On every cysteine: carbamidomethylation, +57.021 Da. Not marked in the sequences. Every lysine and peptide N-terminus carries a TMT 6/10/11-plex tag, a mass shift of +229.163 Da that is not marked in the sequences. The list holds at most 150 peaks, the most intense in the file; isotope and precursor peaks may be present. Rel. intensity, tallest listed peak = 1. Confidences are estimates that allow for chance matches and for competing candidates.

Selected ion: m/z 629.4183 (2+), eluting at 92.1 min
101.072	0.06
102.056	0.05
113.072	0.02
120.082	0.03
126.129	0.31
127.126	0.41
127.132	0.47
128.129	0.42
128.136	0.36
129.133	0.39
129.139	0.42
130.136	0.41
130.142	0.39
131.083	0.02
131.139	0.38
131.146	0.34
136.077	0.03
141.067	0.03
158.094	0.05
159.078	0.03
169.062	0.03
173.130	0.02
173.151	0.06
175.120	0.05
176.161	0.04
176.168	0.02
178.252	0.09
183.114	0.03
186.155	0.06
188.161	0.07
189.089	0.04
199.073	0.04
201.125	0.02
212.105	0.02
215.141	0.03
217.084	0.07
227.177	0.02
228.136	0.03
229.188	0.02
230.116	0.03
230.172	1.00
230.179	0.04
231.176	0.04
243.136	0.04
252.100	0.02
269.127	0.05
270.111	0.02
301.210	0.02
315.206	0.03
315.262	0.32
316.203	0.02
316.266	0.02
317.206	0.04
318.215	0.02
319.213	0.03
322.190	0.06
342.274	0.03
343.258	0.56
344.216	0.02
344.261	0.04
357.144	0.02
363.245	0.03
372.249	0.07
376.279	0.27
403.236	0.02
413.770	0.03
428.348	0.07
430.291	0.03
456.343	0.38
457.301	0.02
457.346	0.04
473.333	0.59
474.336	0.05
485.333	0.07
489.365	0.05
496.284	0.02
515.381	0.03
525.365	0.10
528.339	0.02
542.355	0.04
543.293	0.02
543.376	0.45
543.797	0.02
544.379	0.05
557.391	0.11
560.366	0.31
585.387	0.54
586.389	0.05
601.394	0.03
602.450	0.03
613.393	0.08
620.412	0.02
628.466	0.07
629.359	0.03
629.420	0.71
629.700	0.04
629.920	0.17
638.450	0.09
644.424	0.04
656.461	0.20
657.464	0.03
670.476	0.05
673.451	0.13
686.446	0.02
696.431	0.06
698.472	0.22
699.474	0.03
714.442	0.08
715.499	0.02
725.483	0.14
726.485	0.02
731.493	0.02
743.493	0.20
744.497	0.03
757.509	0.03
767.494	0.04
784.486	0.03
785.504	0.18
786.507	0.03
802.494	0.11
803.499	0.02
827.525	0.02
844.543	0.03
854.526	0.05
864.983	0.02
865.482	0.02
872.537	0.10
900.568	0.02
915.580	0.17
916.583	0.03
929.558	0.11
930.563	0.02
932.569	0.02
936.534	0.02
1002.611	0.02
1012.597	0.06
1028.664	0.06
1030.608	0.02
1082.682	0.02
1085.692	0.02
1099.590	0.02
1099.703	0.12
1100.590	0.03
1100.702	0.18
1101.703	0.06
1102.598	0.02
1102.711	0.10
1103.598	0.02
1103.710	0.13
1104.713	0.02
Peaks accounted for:
- 376.279: y1 +K
- 473.333: y2 +P
- 560.366: y3 +S
- 673.451: y4 +I
- 802.494: y5 +E
- 915.580: y6 +L
- 343.258: b1 +L
- 456.343: b2 +L
- 585.387: b3 +E
- 698.472: b4 +I
- 785.504: b5 +S
- 542.355: y3-18
- 784.486: y5-18
- 767.494: b5-18
- 315.262: a1
- 428.348: a2
- 557.391: a3
- 670.476: a4
- 757.509: a5
- 620.412: precursor-18^2
- 629.420: precursor^2
- 173.130: int. IS-28
- 183.114: int. IS-18
- 201.125: int. IS
- 215.141: int. LE-28
- 243.136: int. LE
- 102.056: E immonium
- 230.172: intact tag
- 126.129: tag reporter
- 127.126: tag reporter
- 127.132: tag reporter
- 128.129: tag reporter
- 128.136: tag reporter
- 129.133: tag reporter
- 129.139: tag reporter
- 130.136: tag reporter
- 130.142: tag reporter
- 131.139: tag reporter
- 131.146: tag reporter
- 231.176: intact tag M+1
- 316.266: a1 M+1
- 344.261: b1 M+1
- 457.346: b2 M+1
- 474.336: y2 M+1
- 586.389: b3 M+1
- 629.920: precursor^2 M+1
- 699.474: b4 M+1
- 786.507: b5 M+1
- 803.499: y5 M+1
- 916.583: y6 M+1
Possible peptides:
#1 LLEISPK [confident]
Modifications: only the fixed ones
Theoretical neutral mass: 1256.8110 Da
Precursor error: +8.8 ppm
Share of listed intensity explained: 69%
From protein: Uncharacterized protein (Dhaf_2184, B8FSK7)
Order not fixed by the main ion series: none

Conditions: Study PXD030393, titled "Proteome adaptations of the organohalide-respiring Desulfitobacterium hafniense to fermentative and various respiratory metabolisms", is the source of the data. The biological source of the sample is Desulfitobacterium hafniense DCB-2. The sample: strain: DCB-2; material: cells; extract: OFF-Gel peptide fraction; fraction: 07. The protein sample was treated with trypsin for digestion. Instrument = Orbitrap Fusion Lumos; fragmentation = HCD.